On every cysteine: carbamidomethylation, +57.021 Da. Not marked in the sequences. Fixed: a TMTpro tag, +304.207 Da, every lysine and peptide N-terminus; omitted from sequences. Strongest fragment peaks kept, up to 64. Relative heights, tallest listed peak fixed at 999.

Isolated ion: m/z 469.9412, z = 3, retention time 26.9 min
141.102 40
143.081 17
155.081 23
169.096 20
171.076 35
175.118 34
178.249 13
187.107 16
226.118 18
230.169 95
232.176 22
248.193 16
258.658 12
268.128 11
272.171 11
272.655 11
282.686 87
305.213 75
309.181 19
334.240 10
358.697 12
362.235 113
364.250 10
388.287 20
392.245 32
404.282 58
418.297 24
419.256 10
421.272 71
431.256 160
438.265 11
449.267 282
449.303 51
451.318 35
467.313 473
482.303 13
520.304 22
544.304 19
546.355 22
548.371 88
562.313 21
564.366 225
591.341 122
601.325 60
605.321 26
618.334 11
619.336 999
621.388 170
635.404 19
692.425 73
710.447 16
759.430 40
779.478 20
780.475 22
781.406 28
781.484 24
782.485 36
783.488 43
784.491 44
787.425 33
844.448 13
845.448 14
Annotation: 451.32 = y1 +K, 564.37 = y2 +P[Oxidation], 282.69 = y2 2+, 621.39 = y3 +G, 692.43 = y4 +A, 362.24 = b1 +G, 449.27 = b2 +S, 562.31 = b3 +P[Oxidation], 619.34 = b4 +G, 787.43 = b6 +PA, 844.45 = b7 +G, 546.36 = y2-H2O, 431.26 = b2-H2O, 544.30 = b3-H2O, 601.33 = b4-H2O, 334.24 = a1, 421.27 = a2, 591.34 = a4, 759.43 = a6, 141.10 = PA-CO internal, 143.08 = P[Oxidation]G-CO internal, 155.08 = GP internal, 169.10 = PA internal, 171.08 = P[Oxidation]G internal, 226.12 = GPA internal, 268.13 = P[Oxidation]GP internal, 305.21 = whole tag
Top hit: GSP[Oxidation]GPAGP[Oxidation]K
Probability correct: 0.90
Modified residues: oxidation on P3 and oxidation on P8
Chemical formula: C49[13C]14H104N12[15N]4O19
Error: +0.2 ppm
Matched intensity: 67%
Bonds covered: 8 of 8
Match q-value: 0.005
Source protein: Collagen alpha-1(I) chain (COL1A1, P02452)
Residues: 512-520
Observed mass: 1406.802 Da

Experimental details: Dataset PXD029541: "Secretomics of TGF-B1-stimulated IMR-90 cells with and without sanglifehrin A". The specimen is from Homo sapiens. The sample: strain: IMR-90; material: lung fibroblast culture supernatant (secretome); method: TMT multiplexed, Orbitrap Fusion Lumos; extract: tryptic peptides. enzyme=trypsin.